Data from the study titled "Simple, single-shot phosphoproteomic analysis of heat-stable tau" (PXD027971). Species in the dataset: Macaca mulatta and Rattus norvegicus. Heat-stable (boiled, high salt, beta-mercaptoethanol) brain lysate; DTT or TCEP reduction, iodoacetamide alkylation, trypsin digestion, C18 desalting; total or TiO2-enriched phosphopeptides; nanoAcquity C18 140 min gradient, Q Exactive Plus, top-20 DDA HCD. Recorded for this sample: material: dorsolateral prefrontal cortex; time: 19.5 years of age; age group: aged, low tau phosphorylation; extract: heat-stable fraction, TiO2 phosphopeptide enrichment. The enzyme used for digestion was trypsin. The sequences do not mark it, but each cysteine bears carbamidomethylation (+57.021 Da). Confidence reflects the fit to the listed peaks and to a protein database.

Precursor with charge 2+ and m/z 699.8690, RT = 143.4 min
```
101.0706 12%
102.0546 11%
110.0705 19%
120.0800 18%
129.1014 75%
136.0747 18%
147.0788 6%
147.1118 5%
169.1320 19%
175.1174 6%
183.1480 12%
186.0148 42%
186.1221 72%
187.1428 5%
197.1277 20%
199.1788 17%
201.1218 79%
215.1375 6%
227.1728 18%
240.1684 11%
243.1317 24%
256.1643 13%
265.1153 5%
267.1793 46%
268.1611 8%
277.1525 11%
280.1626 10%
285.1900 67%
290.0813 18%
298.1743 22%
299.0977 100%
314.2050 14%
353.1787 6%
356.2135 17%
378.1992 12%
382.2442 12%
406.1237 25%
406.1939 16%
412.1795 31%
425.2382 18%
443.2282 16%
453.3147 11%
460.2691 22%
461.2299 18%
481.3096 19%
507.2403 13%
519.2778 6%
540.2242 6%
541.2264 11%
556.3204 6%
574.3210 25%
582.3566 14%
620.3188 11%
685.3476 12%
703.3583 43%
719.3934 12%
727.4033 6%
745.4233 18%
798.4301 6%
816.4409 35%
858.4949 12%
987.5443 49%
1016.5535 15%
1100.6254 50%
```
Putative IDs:
1. GKVPVTYLELLS[Phospho]	confident
Modifications: phosphorylation on S12
Chemical formula: C62H104N13O21P
Calculated mass: 1397.7207 Da
Matched intensity: 72%
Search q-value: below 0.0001
Observed mass: 1397.723 Da
Residues whose order the peaks leave open: G1-K2
Peak identities: 102.0546 is immonium E, 136.0747 is immonium Y, 169.1320 is internal VP-CO, 186.0148 is y1, 186.1221 is b2, 197.1277 is internal VP, 199.1788 is internal LL-CO, 201.1218 is y2-H3PO4, 215.1375 is internal LE-CO, 227.1728 is internal LL, 243.1317 is internal LE, 265.1153 is internal TY, 267.1793 is b3-H2O, 268.1611 is b3-NH3, 277.1525 is internal YL, 280.1626 is internal PVT-H2O, 285.1900 is b3, 298.1743 is internal PVT, 299.0977 is y2, 314.2050 is y3-H3PO4, 356.2135 is internal LEL, 378.1992 is internal TYL, 382.2442 is b4, 406.1939 is internal YLE, 412.1795 is y3, 453.3147 is a5, 481.3096 is b5, 507.2403 is internal TYLE, 519.2778 is internal YLEL, 541.2264 is y4, 574.3210 is internal PVTYL, 582.3566 is b6, 703.3583 is internal PVTYLE, 719.3934 is y6-H3PO4, 727.4033 is b7-H2O, 745.4233 is b7, 858.4949 is b8, 987.5443 is b9, 1016.5535 is y9-H3PO4, 1100.6254 is b10